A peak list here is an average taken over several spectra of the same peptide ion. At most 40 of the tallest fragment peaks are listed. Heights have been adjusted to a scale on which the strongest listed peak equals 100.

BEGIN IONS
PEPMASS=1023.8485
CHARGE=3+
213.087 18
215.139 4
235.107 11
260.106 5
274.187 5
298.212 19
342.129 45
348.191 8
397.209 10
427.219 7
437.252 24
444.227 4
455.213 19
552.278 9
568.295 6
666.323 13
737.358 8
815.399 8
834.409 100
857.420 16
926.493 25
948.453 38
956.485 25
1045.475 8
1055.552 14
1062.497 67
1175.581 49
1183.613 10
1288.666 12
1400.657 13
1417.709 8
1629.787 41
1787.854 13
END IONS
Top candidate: IAIMQNGEVVQVGTPDEILNNPANDYVR
Match confidence: high
Formula: C132H213N37O45S; Calculated monoisotopic mass: 3068.5237 Da; Intensity explained: 88%; Bonds covered: 18 of 27; Source protein: Glycine betaine/proline betaine transport system ATP-binding protein ProV (proV, P14175); Residues: 235-262; Protein's organism: Escherichia coli; Stretches of unproven order: I1-I3, M4-E8, G13-T14, P15-D16, V27-R28
Peak assignments: 834.409 [y7] | 1062.497 [y9] | 1175.581 [y10] | 342.129 [int. PDE] | 1629.787 [y14] | 948.453 [y8] | 956.485 [b9] | 437.252 [y3] | 455.213 [int. PDEI] | 298.212 [b3] | 213.087 [int. PD] | 857.420 [b8] | 1055.552 [b10] | 666.323 [y5] | 1787.854 [y16] | 1288.666 [y11] | 1183.613 [b11] | 552.278 [y4] | 815.399 [y14²⁺] | 1417.709 [y12] | 737.358 [y6] | 1045.475 [y9-NH3] | 568.295 [int. PDEIL] | 274.187 [y2] | 260.106 [int. MQ] | 444.227 [int. AIMQ]

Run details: The sample comes from Escherichia coli. Peptide fragmentation: HCD.